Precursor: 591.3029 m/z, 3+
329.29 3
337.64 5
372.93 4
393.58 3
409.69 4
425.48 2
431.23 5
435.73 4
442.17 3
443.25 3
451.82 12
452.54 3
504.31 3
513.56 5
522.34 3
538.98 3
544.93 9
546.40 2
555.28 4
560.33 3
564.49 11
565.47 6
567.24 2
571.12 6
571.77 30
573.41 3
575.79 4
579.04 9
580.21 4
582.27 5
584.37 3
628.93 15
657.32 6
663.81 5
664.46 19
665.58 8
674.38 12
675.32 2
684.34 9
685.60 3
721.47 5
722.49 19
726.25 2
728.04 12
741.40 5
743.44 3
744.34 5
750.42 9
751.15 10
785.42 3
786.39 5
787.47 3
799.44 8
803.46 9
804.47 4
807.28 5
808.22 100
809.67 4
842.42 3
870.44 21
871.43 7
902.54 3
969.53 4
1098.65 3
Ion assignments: 431.23 = y3+ +QKR, 560.33 = y4+ +E, 674.38 = y5+ +N, 803.46 = y6+ +E, 902.54 = y7+ +V, 451.82 = y7++, 544.93 = y9++ +GE, 808.22 = y13++, 442.17 = b3+ +[Carbamidomethyl]-VRE, 555.28 = b4+ +L, 684.34 = b5+ +E, 741.40 = b6+ +G, 870.44 = b7+ +E, 435.73 = b7++, 969.53 = b8+ +V, 1098.65 = b9+ +E, 785.42 = y6-H2O+, 799.44 = b13++ or y13-H2O++, 675.32 = y5+ 13C, 804.47 = y6+ 13C, 871.43 = b7+ 13C
Best match: [Carbamidomethyl]-VRELEGEVENEQKR
Posterior probability: 0.80
Measured neutral mass: 1770.887 Da

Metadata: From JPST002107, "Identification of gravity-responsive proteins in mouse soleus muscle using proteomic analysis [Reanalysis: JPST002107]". The sample was obtained from Mus musculus. Sample conditions: strain: C57BL/6J; material: soleus muscle; treatment: hypergravity. Proteins were subjected to digestion with trypsin. The instrument in this experiment was LTQ Orbitrap Elite. Low-resolution MS/MS; allow 0.5 m/z on fragment masses.